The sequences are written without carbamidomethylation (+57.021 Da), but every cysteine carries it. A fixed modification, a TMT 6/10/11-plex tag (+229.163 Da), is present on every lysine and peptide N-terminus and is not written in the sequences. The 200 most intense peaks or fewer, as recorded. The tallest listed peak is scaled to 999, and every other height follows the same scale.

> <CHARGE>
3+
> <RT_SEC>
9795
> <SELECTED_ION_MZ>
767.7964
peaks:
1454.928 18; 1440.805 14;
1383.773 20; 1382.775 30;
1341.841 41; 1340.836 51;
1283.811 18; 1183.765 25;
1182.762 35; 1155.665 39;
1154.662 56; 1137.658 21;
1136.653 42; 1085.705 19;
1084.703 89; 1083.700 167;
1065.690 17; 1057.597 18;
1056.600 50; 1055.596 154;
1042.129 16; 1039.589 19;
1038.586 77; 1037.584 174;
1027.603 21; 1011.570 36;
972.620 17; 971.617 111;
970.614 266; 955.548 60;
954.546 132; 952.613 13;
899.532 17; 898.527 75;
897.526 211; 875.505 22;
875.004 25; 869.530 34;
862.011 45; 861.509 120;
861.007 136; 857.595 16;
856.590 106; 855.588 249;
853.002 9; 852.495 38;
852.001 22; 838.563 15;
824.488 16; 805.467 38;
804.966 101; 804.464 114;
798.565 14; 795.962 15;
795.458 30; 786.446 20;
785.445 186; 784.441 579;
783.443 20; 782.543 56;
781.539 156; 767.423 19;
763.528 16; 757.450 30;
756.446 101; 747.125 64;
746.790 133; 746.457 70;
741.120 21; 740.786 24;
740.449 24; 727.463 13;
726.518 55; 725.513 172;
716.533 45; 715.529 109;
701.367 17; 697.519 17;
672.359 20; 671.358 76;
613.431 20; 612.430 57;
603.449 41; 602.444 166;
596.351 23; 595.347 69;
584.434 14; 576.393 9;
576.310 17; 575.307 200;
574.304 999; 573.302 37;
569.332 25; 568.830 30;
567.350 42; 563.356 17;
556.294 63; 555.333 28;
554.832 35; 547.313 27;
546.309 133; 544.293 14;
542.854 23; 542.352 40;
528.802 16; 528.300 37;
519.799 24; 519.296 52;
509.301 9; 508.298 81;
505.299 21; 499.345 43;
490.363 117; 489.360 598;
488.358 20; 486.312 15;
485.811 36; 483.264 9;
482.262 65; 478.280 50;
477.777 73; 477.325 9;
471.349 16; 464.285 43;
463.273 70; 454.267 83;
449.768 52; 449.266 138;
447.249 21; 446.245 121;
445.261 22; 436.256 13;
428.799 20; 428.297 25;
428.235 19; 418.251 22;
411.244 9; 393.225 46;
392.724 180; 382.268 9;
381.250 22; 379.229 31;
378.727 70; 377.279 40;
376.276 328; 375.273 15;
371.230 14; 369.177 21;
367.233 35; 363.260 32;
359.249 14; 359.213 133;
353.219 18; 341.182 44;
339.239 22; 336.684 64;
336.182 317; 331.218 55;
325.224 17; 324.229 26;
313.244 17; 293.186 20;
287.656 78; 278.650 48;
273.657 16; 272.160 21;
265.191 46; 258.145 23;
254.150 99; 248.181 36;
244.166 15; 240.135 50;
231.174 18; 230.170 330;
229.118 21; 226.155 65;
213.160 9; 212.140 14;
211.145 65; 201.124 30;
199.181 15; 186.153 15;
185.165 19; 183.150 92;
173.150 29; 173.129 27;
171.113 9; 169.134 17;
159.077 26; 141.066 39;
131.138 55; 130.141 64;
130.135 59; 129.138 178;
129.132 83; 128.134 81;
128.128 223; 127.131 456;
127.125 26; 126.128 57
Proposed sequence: ESQPLLGTVIDGM[+15.9949]LLLK
Probability: 0.90
Precursor mass error: +10.5 ppm
Explained intensity: 68%
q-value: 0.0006
Order taken from the database: I10-D11, G12-M13
Annotation: 376.276 -> y1; 489.360 -> y2; 602.444 -> y3; 715.529 -> y4; 359.213 -> b1; 446.245 -> b2; 574.304 -> b3; 671.358 -> b4; 784.441 -> b5; 897.526 -> b6; 954.546 -> b7; 1055.596 -> b8; 1154.662 -> b9; 1382.775 -> b11; 359.249 -> y1-NH3; 471.349 -> y2-H2O; 584.434 -> y3-H2O; 697.519 -> y4-H2O; 798.565 -> y5-CH4SO; 855.588 -> y6-CH4SO; 970.614 -> y7-CH4SO; 1083.700 -> y8-CH4SO; 1182.762 -> y9-CH4SO; 1283.811 -> y10-CH4SO; 1340.836 -> y11-CH4SO; 428.235 -> b2-H2O; 556.294 -> b3-H2O; 1037.584 -> b8-H2O; 1136.653 -> b9-H2O; 331.218 -> a1; 418.251 -> a2; 546.309 -> a3; 756.446 -> a5; 869.530 -> a6; 1027.603 -> a8; 746.457 -> parent-CH4SO+++; 141.066 -> GT-H2O internal; 159.077 -> GT internal; 171.113 -> LG internal; 173.129 -> TV-CO internal; 183.150 -> PL-CO internal; 185.165 -> VI-CO internal; 201.124 -> TV internal; 211.145 -> PL internal; 213.160 -> VI internal; 229.118 -> ID internal; 240.135 -> GTV-H2O internal; 254.150 -> LGT-H2O internal; 258.145 -> GTV internal; 272.160 -> LGT internal; 324.229 -> PLL internal; 371.230 -> LGTV internal; 381.250 -> PLLG internal; 230.170 -> cleaved tag; 126.128 -> reporter ion; 127.125 -> reporter ion; 127.131 -> reporter ion; 128.128 -> reporter ion; 128.134 -> reporter ion; 129.132 -> reporter ion; 129.138 -> reporter ion; 130.135 -> reporter ion; 130.141 -> reporter ion; 131.138 -> reporter ion; 231.174 -> cleaved tag iso1; 377.279 -> y1 iso1; 447.249 -> b2 iso1; 490.363 -> y2 iso1; 547.313 -> a3 iso1; 575.307 -> b3 iso1; 576.310 -> b3 iso2; 603.449 -> y3 iso1; 672.359 -> b4 iso1; 716.533 -> y4 iso1; 746.790 -> parent-CH4SO+++ iso1; 747.125 -> parent-CH4SO+++ iso2; 757.450 -> a5 iso1; 785.445 -> b5 iso1; 786.446 -> b5 iso2; 856.590 -> y6-CH4SO iso1; 857.595 -> y6-CH4SO iso2; 898.527 -> b6 iso1; 899.532 -> b6 iso2; 955.548 -> b7 iso1; 971.617 -> y7-CH4SO iso1; 972.620 -> y7-CH4SO iso2; 1038.586 -> b8-H2O iso1; 1039.589 -> b8-H2O iso2; 1056.600 -> b8 iso1; 1057.597 -> b8 iso2; 1084.703 -> y8-CH4SO iso1; 1085.705 -> y8-CH4SO iso2; 1137.658 -> b9-H2O iso1; 1155.665 -> b9 iso1; 1183.765 -> y9-CH4SO iso1; 1341.841 -> y11-CH4SO iso1; 1383.773 -> b11 iso1

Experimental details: The specimen is from Homo sapiens. Protease for the digest: trypsin. Spectra were acquired by HCD fragmentation; the instrument was Q Exactive.